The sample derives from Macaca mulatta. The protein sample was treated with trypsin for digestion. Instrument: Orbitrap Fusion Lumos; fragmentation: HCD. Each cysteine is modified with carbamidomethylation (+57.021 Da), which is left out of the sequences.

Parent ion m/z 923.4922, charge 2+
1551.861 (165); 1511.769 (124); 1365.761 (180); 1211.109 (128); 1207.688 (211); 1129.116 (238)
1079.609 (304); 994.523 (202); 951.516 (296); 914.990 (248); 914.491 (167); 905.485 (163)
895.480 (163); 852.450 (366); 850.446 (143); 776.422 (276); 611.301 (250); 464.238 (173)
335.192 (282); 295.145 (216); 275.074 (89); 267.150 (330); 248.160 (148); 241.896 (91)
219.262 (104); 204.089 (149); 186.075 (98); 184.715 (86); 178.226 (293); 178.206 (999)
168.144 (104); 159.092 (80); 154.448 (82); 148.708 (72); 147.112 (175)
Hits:
* FFGEGTKKVGLAFESTK 0.99
Modifications: none; Molecular formula: C86H132N20O25; Calculated mass: 1844.9672 Da; Share of listed intensity explained: 61%; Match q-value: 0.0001; Observed mass: 1844.970 Da; Residues the ladder does not order: G3-E4, G5-T6, G10-A12
Ions assigned:
y1: 147.112
y2: 248.160
a2: 267.150
b2: 295.145
y3: 335.192
y4: 464.238
y5: 611.301
y15 2+: 776.422
b16 2+: 850.446
y8: 852.450
b8: 895.480
parent-H2O 2+: 914.491
parent-NH3 2+: 914.990
y9: 951.516
b9: 994.523
y10: 1079.609
y11: 1207.688
y13: 1365.761
b14: 1511.769
y15: 1551.861